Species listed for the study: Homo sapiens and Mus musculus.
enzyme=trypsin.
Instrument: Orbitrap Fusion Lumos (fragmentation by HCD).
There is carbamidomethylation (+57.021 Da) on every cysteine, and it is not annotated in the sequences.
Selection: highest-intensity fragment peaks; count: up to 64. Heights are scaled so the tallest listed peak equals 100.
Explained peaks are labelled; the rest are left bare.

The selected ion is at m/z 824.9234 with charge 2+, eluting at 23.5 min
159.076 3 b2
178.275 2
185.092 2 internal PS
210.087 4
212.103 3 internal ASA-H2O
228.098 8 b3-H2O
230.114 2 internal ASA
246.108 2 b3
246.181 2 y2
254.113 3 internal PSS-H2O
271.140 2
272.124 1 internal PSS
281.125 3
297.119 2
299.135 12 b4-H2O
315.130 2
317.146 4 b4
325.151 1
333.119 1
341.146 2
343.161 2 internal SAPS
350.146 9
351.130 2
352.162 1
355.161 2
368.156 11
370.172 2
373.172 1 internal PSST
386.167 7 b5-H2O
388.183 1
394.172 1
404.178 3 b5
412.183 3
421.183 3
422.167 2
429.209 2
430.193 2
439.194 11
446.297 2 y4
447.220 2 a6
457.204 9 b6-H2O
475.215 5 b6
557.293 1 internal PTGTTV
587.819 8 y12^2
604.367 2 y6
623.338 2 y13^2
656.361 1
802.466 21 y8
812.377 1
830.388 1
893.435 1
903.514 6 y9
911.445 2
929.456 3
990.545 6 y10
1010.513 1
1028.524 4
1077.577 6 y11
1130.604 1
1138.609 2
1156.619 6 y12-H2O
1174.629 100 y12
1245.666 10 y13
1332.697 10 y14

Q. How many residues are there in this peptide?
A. It contains 18 residues.

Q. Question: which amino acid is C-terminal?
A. K (lysine).

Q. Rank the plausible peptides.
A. ASSASAPSSTPTGTTVVK (prob. 0.99)

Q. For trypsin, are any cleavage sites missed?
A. No site was missed.